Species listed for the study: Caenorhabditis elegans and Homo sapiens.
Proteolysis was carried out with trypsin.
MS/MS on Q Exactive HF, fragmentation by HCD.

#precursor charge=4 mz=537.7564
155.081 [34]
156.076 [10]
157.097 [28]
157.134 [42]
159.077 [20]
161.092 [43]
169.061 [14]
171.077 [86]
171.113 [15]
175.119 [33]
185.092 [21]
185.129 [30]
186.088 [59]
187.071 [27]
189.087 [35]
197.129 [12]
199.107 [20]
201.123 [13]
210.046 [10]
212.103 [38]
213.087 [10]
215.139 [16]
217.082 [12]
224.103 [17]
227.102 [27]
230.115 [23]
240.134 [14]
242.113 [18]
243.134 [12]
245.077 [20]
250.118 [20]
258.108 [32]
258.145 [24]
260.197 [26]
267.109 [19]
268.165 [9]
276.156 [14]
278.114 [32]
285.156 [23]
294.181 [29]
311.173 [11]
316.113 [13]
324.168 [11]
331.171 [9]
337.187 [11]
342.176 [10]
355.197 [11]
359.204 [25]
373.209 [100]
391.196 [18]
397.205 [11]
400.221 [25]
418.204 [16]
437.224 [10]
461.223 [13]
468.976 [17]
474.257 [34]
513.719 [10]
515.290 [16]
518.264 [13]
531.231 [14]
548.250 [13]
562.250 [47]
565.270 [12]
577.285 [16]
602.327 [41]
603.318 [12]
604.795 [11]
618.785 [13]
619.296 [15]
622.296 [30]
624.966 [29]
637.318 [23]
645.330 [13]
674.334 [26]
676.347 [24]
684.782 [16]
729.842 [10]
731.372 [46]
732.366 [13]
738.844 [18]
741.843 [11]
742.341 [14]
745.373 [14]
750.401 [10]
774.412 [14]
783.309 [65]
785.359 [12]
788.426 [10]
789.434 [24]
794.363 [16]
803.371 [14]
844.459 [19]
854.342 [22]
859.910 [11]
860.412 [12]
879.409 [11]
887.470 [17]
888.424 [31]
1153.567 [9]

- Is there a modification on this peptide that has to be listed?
  None.

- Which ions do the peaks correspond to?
  276.156 is y2, 373.209 is y3, 474.257 is y4, 637.318 is y5, 750.401 is y6, 887.470 is y7, 1153.567 is y9, 577.285 is y9++, 674.334 is y11++, 738.844 is y12++, 803.371 is y13++, 859.910 is y14++, 888.424 is y15++, 468.976 is y16++++, 189.087 is b2, 624.966 is b17+++, 258.145 is y2-H2O, 355.197 is y3-H2O, 729.842 is y12-H2O++, 794.363 is y13-H2O++, 171.077 is b2-H2O, 258.108 is b3-H2O, 879.409 is b16-H2O++, 161.092 is a2, 224.103 is int. SPG-H2O, 242.113 is int. SPG, 268.165 is int. PGL, 316.113 is int. EEG, 860.412 is y14++ isotope

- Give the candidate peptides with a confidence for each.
  1. STSPGLEEGHHEHLYTPEK [99%]